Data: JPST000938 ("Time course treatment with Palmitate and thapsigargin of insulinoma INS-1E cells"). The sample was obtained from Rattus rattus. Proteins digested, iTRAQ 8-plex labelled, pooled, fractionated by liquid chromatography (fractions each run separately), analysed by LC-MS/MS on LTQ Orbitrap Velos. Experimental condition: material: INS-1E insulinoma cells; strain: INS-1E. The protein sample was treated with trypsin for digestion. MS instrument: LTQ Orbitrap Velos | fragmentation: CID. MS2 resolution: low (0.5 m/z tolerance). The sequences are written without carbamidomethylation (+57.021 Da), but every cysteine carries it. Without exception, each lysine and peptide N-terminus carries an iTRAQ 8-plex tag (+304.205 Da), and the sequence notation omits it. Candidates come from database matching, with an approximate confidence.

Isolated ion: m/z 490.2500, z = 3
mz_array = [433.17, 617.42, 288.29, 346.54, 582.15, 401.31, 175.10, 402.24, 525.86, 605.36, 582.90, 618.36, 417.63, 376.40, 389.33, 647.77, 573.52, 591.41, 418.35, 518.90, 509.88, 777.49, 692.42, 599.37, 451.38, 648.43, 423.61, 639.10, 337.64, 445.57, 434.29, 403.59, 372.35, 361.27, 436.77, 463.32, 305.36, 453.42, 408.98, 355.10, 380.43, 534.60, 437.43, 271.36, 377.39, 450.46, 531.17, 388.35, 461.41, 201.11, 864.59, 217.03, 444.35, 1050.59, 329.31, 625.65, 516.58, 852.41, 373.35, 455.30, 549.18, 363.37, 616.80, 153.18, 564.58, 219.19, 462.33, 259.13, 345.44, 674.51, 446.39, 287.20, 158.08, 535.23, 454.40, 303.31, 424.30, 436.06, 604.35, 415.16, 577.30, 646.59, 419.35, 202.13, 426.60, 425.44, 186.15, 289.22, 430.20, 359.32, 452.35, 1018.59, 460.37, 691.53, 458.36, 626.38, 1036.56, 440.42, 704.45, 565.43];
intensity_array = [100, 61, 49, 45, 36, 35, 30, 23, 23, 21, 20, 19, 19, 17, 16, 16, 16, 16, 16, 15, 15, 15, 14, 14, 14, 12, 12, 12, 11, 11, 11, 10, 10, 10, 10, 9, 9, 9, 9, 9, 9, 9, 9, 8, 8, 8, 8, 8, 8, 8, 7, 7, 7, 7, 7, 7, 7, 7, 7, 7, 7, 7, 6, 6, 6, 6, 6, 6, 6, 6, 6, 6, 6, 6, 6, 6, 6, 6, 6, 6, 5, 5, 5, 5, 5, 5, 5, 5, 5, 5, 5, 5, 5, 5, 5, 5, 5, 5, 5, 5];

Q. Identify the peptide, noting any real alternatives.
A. QGDSCESIIR
Chance of being right: 99%

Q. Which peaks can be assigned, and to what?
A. 175.10 y1, 288.29 y2, 380.43 y6-H2O^2, 389.33 y6^2, 401.31 y3, 433.17 y7^2 or b1, 509.88 y9-H2O^2, 518.90 y9^2, 525.86 b7-H2O^2, 591.41 b8^2, 599.37 y5-H2O, 605.36 b3, 617.42 y5, 618.36 y5 13C, 639.10 b9-H2O^2, 647.77 b9^2, 692.42 b4, 777.49 y6, 852.41 b5, 864.59 y7, 1036.56 y9

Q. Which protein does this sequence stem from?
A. Leucine--tRNA ligase, cytoplasmic (Lars1, Q5PPJ6, Rattus norvegicus), residues 1091 to 1100.

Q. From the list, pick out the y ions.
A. y1, y2, y3, y5, y6, y7 and y9.

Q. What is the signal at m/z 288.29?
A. The peak at m/z 288.29 comes from y2, that is, the last 2 residues (IR), charge 1+.